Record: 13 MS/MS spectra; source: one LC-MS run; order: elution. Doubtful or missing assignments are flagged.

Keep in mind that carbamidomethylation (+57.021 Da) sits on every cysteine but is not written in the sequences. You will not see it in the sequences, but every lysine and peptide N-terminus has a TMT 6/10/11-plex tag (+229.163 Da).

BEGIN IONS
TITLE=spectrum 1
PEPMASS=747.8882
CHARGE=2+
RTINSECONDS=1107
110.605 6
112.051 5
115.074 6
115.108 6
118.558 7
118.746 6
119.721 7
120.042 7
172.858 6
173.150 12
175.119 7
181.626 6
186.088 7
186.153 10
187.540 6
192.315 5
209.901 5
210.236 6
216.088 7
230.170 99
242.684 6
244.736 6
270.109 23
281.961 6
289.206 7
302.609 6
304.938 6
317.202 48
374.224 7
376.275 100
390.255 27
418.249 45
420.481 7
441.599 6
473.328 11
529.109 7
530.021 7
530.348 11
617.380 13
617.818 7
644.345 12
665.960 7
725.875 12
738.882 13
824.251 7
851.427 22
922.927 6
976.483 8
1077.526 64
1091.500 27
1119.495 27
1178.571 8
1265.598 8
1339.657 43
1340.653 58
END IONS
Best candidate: STPESGESDK
ID confidence: tentative, 45%
Next best: nothing close
Ion assignments: 376.275 (y1), 230.170 (intact tag), 1077.526 (y8), 317.202 (b1), 418.249 (b2), 1091.500 (a9), 1119.495 (b9), 390.255 (a2), 851.427 (y6), 738.882 (prec-H2O 2+), 644.345 (b4), 1178.571 (y9), 289.206 (a1)

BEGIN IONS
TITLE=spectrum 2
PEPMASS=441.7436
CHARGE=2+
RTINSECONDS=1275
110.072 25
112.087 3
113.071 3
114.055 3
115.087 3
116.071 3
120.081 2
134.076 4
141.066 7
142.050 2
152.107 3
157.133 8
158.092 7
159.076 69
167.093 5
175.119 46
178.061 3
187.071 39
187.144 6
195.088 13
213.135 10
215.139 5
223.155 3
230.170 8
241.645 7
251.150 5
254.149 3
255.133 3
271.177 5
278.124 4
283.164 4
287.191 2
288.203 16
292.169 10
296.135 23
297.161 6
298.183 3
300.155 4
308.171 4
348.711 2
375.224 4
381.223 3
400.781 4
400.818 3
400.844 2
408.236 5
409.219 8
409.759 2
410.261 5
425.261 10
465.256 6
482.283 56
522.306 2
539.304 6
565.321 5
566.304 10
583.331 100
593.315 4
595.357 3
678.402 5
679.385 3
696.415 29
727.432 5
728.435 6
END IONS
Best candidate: no peptide assigned

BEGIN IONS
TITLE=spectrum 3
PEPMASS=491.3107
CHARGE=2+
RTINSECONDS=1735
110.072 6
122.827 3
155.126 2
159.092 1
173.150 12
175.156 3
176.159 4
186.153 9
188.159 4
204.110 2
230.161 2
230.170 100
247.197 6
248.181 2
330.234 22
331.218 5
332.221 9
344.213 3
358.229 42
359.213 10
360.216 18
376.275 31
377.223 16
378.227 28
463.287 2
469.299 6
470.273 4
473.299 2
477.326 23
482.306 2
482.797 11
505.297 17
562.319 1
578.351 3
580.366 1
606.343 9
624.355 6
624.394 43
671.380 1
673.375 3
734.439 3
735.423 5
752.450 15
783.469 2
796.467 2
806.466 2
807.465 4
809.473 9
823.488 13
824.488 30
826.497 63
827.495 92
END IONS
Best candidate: unknown

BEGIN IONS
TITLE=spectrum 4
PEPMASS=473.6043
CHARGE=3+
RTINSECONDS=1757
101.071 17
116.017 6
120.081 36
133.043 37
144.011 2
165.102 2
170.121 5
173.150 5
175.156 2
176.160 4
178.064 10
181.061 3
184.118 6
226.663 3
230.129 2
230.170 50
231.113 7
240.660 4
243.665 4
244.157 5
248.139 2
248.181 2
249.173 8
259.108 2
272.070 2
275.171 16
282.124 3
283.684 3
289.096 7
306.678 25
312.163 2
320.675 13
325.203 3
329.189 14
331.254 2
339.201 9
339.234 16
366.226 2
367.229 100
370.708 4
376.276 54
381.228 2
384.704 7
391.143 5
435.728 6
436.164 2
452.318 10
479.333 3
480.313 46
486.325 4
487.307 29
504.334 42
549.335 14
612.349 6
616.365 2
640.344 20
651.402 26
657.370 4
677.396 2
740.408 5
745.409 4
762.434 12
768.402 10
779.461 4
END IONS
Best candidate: HICQFQK
ID confidence: firm, 99%
Next best: nothing close
Elemental formula: C58[13C]8H105N15[15N]2O15S; Precursor mass error: +0.3 ppm; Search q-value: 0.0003; Order not shown by the fragments: none
Ion assignments: 367.229 (b1), 376.276 (y1), 230.170 (intact tag), 480.313 (b2), 504.334 (y2), 133.043 (C(cam) immonium), 120.081 (F immonium), 487.307 (y2-NH3), 651.402 (y3), 640.344 (b3), 101.071 (Q immonium), 339.234 (a1), 320.675 (b3 2+), 762.434 (y4-NH3), 452.318 (a2), 768.402 (b4), 384.704 (b4 2+), 289.096 (internal-CQ), 184.118 (b1 2+), 612.349 (a3), 244.157 (y2-NH3 2+), 740.408 (a4), 486.325 (y2-H2O), 779.461 (y4), 240.660 (b2 2+), 436.164 (internal-CQF)

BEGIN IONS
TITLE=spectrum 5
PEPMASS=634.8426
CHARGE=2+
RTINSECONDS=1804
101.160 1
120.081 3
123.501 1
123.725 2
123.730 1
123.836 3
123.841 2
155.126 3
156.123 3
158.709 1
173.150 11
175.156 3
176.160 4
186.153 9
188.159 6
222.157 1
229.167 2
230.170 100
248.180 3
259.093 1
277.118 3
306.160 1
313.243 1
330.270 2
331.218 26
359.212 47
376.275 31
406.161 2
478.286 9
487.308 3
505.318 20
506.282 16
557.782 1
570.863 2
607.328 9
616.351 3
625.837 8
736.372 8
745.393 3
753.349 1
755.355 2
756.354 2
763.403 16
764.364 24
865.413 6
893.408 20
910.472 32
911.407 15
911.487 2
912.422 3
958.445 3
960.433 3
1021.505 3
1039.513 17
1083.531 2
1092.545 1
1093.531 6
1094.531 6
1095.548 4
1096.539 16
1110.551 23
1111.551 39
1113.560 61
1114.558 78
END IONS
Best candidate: none found

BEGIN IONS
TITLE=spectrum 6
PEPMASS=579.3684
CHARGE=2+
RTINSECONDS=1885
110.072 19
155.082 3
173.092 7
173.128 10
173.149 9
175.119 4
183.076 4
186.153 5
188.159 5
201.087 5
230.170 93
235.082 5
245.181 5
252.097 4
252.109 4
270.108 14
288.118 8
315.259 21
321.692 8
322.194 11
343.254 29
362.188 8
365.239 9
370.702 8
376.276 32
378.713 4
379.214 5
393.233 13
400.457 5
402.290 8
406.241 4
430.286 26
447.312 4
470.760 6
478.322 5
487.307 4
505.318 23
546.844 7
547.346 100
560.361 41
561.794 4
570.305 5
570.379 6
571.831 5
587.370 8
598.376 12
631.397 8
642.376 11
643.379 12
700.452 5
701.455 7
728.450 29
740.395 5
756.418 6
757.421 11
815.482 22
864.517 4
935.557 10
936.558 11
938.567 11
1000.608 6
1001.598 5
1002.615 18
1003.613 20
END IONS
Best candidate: LSPAPSK
ID confidence: fair, 70%
Next best: nothing close
Ion assignments: 230.170 (intact tag), 560.361 (y3), 376.276 (y1), 343.254 (b1), 728.450 (y5), 430.286 (b2), 815.482 (y6), 315.259 (a1), 598.376 (b4), 631.397 (y4), 402.290 (a2), 570.379 (a4)

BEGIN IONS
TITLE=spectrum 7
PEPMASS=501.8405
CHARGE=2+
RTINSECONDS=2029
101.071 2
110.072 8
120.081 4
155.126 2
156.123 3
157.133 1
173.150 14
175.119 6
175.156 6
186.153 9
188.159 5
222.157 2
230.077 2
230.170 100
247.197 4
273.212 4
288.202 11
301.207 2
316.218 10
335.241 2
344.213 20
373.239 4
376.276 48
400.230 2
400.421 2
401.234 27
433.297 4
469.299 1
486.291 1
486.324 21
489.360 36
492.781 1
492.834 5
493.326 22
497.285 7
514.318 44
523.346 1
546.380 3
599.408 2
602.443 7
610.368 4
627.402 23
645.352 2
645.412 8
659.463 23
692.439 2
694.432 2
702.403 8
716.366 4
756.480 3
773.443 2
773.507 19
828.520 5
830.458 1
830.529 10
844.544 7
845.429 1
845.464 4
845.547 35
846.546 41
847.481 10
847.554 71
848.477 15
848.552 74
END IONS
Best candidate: none found

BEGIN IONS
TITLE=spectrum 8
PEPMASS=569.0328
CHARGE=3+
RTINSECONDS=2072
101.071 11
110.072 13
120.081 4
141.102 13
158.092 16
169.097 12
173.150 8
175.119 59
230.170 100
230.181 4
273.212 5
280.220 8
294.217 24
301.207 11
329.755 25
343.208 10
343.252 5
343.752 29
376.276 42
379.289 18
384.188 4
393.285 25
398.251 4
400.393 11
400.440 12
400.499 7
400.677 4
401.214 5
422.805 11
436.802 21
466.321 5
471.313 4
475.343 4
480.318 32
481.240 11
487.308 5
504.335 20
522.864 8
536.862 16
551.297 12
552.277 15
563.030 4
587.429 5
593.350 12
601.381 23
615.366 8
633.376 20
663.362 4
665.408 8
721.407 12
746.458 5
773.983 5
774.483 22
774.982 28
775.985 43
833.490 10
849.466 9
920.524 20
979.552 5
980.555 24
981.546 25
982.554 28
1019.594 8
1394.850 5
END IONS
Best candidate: KVSISVEQK
ID confidence: speculative, 25%
Next best: KVSISEVQK, speculative, 15%
Ion assignments (top candidate): 230.170 (intact tag), 376.276 (y1), 343.752 (b2 2+), 294.217 (b1 2+), 601.381 (b7 2+), 504.335 (y2), 633.376 (y3), 536.862 (b6 2+), 101.071 (Q immonium), 615.366 (y3-H2O), 665.408 (b8 2+), 1019.594 (y7), 487.308 (y2-NH3), 587.429 (b1), 563.030 (prec-H2O 3+)

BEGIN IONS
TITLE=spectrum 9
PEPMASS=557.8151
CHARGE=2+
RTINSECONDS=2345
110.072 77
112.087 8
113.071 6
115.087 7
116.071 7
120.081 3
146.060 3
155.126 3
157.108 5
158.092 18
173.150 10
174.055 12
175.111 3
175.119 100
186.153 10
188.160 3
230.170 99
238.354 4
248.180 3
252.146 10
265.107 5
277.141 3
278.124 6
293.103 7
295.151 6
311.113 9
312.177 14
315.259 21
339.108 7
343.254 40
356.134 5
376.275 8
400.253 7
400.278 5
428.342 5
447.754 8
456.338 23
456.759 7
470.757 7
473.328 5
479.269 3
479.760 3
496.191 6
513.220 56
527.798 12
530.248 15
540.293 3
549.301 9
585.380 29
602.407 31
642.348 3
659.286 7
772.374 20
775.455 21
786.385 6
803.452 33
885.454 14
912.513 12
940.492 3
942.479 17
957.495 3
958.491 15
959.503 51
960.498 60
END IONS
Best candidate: unassigned

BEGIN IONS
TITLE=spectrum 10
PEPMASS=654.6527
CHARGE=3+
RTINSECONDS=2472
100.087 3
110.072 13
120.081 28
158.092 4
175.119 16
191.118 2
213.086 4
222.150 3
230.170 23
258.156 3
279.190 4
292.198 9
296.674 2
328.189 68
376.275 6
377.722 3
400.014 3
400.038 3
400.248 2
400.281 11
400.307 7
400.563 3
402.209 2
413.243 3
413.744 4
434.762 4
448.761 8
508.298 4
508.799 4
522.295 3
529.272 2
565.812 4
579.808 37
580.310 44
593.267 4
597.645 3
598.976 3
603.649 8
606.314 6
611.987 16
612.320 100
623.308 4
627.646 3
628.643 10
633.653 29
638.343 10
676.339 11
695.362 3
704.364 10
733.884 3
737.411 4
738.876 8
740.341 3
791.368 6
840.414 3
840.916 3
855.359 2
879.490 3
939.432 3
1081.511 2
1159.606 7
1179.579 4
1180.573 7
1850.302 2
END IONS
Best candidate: GRPDVAAFDFTSM(+15.99)M(+15.99)R
ID confidence: firm, 99%
Next best: nothing close
Elemental formula: C81[13C]4H133N22[15N]O26S2; Precursor mass error: +1.3 ppm; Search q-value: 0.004; Order not shown by the fragments: G1-R2, P3-D4, F10-M14
Ion assignments: 328.189 (b4 2+), 580.310 (b9 2+ M+1), 579.808 (b9 2+), 120.081 (F immonium), 230.170 (intact tag), 175.119 (y1), 638.343 (b4-NH3), 738.876 (b12-NH3 2+), 448.761 (b7 2+), 158.092 (y1-NH3), 737.411 (b5-NH3), 593.267 (y5-CH4SO), 740.341 (y6-CH4SO), 879.490 (b7-NH3), 413.243 (b6 2+), 522.295 (b8 2+), 222.150 (b2 2+), 377.722 (b5 2+), 258.156 (y2-CH4SO)

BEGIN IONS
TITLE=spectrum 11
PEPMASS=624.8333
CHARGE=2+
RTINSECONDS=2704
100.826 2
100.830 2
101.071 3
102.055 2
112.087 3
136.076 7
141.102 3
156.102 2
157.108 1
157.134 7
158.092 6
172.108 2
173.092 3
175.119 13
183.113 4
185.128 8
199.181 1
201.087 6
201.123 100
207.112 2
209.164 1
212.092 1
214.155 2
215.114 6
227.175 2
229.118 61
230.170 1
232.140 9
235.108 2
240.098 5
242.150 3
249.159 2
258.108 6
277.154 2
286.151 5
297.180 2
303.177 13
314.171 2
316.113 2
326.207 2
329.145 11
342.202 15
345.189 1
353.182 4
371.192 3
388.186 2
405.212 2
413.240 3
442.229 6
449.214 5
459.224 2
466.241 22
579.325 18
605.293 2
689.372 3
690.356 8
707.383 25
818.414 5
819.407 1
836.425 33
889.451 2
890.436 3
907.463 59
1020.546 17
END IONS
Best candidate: no reliable match

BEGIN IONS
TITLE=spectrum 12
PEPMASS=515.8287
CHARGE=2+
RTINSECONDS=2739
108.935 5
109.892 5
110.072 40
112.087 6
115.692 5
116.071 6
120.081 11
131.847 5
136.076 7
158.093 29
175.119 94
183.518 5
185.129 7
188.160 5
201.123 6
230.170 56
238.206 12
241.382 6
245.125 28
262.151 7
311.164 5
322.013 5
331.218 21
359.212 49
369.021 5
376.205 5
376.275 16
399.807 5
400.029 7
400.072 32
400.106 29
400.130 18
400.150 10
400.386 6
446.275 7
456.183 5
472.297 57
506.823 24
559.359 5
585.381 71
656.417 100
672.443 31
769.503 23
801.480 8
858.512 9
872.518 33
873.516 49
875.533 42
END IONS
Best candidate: ELLALSR
ID confidence: fair, 70%
Next best: ELLAISR, speculative, 15%
Ion assignments (top candidate): 656.417 (b4), 175.119 (y1), 585.381 (b3), 472.297 (b2), 230.170 (intact tag), 359.212 (b1), 672.443 (y6), 158.093 (y1-NH3), 245.125 (y2-NH3), 506.823 (prec-H2O 2+), 769.503 (b5), 331.218 (a1), 446.275 (y4), 262.151 (y2), 185.129 (internal-LA), 112.087 (R-NH3 immonium), 201.123 (internal-LS), 559.359 (y5)

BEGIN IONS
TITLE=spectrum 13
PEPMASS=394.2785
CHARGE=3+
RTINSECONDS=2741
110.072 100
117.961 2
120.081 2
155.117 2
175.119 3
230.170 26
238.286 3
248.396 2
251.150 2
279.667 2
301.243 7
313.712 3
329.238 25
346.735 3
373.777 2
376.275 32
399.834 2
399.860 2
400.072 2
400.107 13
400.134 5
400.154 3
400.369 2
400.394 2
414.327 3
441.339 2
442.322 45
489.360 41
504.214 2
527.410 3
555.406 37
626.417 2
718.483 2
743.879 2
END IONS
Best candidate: no confident match

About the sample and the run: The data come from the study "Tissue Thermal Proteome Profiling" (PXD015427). Biological source: Rattus norvegicus. The protease used was trypsin. Setup: Q Exactive, HCD.